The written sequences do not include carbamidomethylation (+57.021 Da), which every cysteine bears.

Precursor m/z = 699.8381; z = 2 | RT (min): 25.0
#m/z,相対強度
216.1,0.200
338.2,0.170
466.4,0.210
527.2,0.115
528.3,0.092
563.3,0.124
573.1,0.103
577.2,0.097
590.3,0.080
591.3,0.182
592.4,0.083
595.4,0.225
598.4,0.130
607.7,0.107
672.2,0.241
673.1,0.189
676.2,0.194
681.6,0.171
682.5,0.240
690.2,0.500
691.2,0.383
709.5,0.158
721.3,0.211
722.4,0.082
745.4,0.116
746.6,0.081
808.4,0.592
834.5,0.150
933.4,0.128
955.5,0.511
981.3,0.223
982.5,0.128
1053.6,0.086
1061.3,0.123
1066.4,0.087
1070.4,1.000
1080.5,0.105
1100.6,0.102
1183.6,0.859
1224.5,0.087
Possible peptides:
  SQIDFVNEQYR: 99%
Mods: none | Formula: C61H91N17O21 | Precursor error: +2.9 ppm | Backbone bonds with an ion: 8 of 10 | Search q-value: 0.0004 | Cleavage: one end was not made by the enzyme | Order not fixed by the main ion series: S1-Q2, V6-N7
Peaks accounted for: y2+ at 338.2, y4+ at 595.4, y6+ at 808.4, y7+ at 955.5, y8+ at 1070.4, y9+ at 1183.6, b2+ at 216.1, b5+ at 591.3, b8+ at 933.4, b10+ at 1224.5, a5+ at 563.3, b5+ isotope at 592.4

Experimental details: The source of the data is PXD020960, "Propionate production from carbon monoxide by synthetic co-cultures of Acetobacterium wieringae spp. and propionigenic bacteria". Species listed for the study: Acetobacterium wieringae and Anaerotignum neopropionicum DSM 3847. Sample conditions: strain: Acetobacterium wieringae strain JM + Anaerotignum neopropionicum DSM 3847; material: cell pellet; treatment: carbon monoxide with 20 mM acetate; medium: basal medium with 1 mM formate, 0.1 g/L yeast extract, 20 mM acetate, CO/N2/CO2 (50:30:20) headspace; time: day 4; extract: SDS lysate, in-gel trypsin digest; fraction: gel slice 2. The peptides result from digestion with trypsin. The measurements used LTQ Orbitrap as the mass spectrometer and CID for fragmentation. Expect fragment mass errors of up to 0.5 m/z.